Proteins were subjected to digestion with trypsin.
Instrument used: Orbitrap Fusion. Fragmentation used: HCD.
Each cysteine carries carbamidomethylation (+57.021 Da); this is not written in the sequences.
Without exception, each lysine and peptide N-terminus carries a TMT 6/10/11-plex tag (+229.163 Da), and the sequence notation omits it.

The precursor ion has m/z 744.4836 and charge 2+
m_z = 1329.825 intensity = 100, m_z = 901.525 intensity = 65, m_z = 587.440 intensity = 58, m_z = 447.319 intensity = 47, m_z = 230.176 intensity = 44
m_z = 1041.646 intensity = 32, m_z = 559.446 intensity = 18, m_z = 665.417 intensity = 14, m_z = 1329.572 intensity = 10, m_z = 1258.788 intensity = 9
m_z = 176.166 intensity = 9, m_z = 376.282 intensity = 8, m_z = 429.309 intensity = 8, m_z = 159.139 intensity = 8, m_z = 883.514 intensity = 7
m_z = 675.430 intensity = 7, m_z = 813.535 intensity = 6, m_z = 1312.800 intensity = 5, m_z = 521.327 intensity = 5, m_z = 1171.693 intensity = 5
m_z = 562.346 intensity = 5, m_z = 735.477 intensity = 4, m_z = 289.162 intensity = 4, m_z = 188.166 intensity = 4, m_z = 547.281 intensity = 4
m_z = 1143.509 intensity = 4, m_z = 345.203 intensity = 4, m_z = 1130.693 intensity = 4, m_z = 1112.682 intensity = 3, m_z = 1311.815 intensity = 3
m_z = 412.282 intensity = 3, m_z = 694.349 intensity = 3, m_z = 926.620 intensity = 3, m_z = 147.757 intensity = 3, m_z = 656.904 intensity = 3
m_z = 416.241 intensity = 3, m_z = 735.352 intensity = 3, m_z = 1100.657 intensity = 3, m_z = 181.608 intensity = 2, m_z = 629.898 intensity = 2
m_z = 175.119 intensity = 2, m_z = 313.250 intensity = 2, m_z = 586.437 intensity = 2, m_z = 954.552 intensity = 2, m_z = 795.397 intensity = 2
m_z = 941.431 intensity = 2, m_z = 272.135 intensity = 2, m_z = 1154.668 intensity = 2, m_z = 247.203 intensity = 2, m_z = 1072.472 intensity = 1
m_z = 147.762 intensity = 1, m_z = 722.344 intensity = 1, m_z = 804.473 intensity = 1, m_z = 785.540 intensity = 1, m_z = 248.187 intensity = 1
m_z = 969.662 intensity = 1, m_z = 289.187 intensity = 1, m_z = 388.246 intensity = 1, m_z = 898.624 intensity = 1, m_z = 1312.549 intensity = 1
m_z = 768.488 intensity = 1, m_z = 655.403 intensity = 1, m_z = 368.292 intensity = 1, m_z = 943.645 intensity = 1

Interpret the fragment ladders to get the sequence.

Charge 2+ and m/z 744.4836 put the neutral mass of the precursor at 1486.953 Da.

y series from the C-terminal end, starting value H2O + H+ (19.018):
y1 376.282: +357.264 = K(+229.16)
y2 447.319: +71.037 = A
y3 562.346: +115.027 = D
y4 675.430: +113.084 = L/I
y5 804.473: +129.043 = E
y6 901.525: +97.052 = P
Last y ion to whole peptide (MH+): 586.43 = K(+229.16) with the terminal +229.16

b ladder, starting at 1.007 for a proton, read from the N-terminus:
b1 587.440: +586.433 = K(+229.16) with the terminal +229.16
b3 813.535: +226.095 = possibly E + P (order not shown)
b4 926.620: +113.085 = L/I
b5 1041.646: +115.026 = D
b6 1112.682: +71.036 = A
Going from the last b ion to the whole peptide (MH+ minus water): 357.27 = K(+229.16)

Answer: the peptide is KPELDAK, with calculated mass 1486.933 Da. Caveat: nothing in these steps tells L from I.

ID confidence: high
Fragment annotation: 376.282 y1; 429.309 y2-18; 447.319 y2; 521.327 b5^2+; 559.446 a1; 562.346 y3; 587.440 b1; 675.430 y4; 735.477 parent-18^2+; 785.540 a3; 804.473 y5; 813.535 b3; 883.514 y6-18; 898.624 a4; 901.525 y6; 926.620 b4; 1041.646 b5; 1112.682 b6